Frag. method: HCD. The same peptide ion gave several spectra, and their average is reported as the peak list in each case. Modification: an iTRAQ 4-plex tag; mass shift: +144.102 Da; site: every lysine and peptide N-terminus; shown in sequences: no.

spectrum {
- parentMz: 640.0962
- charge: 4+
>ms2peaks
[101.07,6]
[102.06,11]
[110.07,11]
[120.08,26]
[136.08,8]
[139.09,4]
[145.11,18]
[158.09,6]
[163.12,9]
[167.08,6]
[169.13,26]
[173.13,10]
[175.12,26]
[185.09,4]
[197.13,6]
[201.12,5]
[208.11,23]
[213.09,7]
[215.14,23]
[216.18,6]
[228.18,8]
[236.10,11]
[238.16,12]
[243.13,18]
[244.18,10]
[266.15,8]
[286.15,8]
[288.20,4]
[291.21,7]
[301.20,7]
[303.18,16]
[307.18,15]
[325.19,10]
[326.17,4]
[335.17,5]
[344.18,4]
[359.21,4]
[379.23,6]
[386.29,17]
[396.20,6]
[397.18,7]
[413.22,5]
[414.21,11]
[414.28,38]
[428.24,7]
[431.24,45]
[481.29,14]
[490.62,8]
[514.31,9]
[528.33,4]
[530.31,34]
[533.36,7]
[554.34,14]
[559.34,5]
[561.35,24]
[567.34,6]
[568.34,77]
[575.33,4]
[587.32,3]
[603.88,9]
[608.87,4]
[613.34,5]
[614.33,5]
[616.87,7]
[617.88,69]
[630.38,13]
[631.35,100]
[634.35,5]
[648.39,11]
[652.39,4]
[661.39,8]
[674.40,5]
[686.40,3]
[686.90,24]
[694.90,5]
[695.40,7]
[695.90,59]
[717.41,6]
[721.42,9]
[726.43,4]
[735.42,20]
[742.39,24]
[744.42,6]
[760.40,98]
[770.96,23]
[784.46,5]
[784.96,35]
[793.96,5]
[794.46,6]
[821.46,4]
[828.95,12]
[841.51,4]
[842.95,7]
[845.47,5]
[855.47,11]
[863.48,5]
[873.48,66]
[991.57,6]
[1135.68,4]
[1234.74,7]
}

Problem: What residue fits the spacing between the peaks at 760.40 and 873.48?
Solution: It works out to 113.08, which fits leucine or isoleucine (L/I) (residue mass 113.08).

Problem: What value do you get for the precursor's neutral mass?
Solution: The value is 2556.356 Da, the product of (m/z − 1.00728) and 4.

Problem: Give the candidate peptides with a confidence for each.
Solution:
- VGLFSSQKVSS[Phospho]PVLETVQQR 0.85
- VGLFSSQKVS[Phospho]SPVLETVQQR 0.15
The site of the modification is ambiguous.

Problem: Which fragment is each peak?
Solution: 631.35 y5 | 760.40 y6 | 568.34 b8^2 | 617.88 b9^2 | 873.48 y7 | 695.90 b11-H3PO4^2 | 431.24 y3 | 414.28 b3 | 530.31 y4 | 120.08 imm F | 169.13 int. PV-CO | 175.12 y1 | 742.39 y6-H2O | 561.35 b4 | 215.14 int. LE-CO | 735.42 b6 | 243.13 int. LE | 145.11 cleaved tag | 386.29 a3 | 303.18 y2 | 307.18 y5-H2O^2 | 630.38 b5-H2O | 102.06 imm E | 648.39 b5 | 855.47 y7-H2O | 414.21 y3-NH3 | 173.13 int. TV-CO | 244.18 b1 | 286.15 y2-NH3 | 661.39 b10^2 | 842.95 b13^2 | 1234.74 b9 | 301.20 b2 | 428.24 y7-H2O^2 | 533.36 a4 | 101.07 imm Q | 744.42 b12-H3PO4^2 | 216.18 a1 | 197.13 int. PV | 717.41 b6-H2O | 158.09 y1-NH3 | 794.46 b13-H3PO4^2 M+1 | 845.47 b7-H2O | 613.34 y5-H2O | 614.33 y5-NH3 | 201.12 int. TV | 413.22 y3-H2O | 559.34 b8-H2O^2 | 793.96 b13-H3PO4^2 | 863.48 b7 | 652.39 b10-H2O^2 | 326.17 int. LET-H2O | 608.87 b9-H2O^2 | 344.18 int. LET | 575.33 int. SSQK | 1135.68 b8

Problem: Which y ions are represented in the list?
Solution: y1, y2, y3, y4, y5, y6 and y7.

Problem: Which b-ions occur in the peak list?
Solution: b1, b2, b3, b4, b5, b6, b7, b8, b9, b10 and b13.

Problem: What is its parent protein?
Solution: Serine/arginine repetitive matrix protein 2 (Srrm2, Q8BTI8), residues 1350 to 1369.